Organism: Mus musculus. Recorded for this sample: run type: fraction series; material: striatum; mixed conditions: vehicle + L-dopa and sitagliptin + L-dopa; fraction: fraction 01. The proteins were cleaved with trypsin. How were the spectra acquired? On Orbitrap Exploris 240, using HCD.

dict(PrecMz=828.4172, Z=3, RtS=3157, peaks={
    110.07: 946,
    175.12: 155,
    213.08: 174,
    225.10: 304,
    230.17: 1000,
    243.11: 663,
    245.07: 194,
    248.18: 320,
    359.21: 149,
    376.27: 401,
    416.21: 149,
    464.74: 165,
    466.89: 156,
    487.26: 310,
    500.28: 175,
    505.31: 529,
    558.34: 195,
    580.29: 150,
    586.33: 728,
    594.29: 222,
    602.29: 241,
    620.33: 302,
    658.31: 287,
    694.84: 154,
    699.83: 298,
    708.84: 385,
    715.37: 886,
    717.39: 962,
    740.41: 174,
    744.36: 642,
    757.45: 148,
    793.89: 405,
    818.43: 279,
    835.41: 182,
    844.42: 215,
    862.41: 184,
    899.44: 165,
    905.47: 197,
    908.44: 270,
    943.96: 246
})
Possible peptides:
1) [TMT6plex]-RTPSC[Carbamidomethyl]PVC[Carbamidomethyl]QTAVTQAIQIHS (0.99)
Molecular formula: C101[13C]4H176N31[15N]O33S2
Calculated monoisotopic mass: 2482.2624 Da
Precursor mass error: -13.1 ppm
Intensity explained: 48%
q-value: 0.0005
Protein match: RNA-binding E3 ubiquitin-protein ligase MEX3C (Mex3c, Q05A36)
Location: 633-652
Protein's organism: Mus musculus
Precursor neutral mass: 2482.230 Da
Peaks accounted for: 230.17 tag ion | 110.07 H immonium | 243.11 y2 | 744.36 b11²⁺ | 793.89 b12²⁺ | 708.84 b10²⁺ | 225.10 y2-H2O | 699.83 b10-H2O²⁺ | 658.31 b9²⁺ | 908.44 b14²⁺ | 943.96 b15²⁺ | 594.29 b8²⁺ | 844.42 b13²⁺ | 835.41 b13-H2O²⁺ | 899.44 b14-H2O²⁺ | 464.74 b6²⁺ | 416.21 b5²⁺